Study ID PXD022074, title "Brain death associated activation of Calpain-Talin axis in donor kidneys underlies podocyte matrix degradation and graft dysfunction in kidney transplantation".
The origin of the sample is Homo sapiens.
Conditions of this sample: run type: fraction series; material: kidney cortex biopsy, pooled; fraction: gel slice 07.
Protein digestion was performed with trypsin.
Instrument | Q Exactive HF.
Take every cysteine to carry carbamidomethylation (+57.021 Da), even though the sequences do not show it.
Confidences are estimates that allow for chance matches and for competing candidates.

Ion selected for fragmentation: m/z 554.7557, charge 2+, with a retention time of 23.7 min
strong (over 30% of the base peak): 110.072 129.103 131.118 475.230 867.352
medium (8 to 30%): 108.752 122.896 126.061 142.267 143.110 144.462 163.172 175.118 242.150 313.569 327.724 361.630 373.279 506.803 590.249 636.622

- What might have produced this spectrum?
  LQNYDENGR (99%)

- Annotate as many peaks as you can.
    867.352 y_7
  475.230 y_4
  175.118 y_1
  242.150 b_2
  590.249 y_5

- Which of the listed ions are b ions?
  b2.

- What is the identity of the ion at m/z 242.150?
  mz=242.150; ion=b_2; description=the first 2 residues (LQ), charge 1+

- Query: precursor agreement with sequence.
  Using the theoretical m/z of 554.7545, one obtains an error of +2.1 ppm.